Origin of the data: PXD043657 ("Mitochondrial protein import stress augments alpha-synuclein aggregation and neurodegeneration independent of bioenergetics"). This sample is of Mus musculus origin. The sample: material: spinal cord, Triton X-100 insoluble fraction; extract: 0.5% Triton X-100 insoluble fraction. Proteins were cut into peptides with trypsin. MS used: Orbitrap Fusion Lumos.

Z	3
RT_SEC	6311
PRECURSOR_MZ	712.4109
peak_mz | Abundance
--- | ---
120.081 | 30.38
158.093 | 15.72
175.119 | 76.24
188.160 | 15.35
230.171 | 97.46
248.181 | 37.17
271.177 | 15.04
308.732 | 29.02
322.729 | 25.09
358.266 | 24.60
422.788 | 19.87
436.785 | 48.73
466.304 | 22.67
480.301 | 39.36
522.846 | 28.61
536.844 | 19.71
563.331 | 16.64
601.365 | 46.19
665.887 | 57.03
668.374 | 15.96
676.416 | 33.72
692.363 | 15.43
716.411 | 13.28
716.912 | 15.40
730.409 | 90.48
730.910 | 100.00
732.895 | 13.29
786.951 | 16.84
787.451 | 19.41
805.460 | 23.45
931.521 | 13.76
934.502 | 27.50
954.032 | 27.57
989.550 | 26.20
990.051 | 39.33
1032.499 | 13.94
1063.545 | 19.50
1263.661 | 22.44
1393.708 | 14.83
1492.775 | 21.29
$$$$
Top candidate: [TMT6plex]-K[TMT6plex]VE[Carbamidomethyl]SLEEEIQFLR
Estimated confidence: 0.75
Alternatives: something else, 0.25
Observed mass: 2134.211 Da
Annotation:
730.910,b8^2+ iso1
230.171,tag ion
730.409,b8^2+
175.119,y1
665.887,b7^2+
436.785,b3^2+
601.365,b6^2+
480.301,b4^2+
676.416,y5
120.081,imm(F)
934.502,y7
805.460,y6
1263.661,y10
536.844,b5^2+
1063.545,y8
787.451,y6-18
786.951,b9^2+
563.331,y4
158.093,y1-17
271.177,y2-17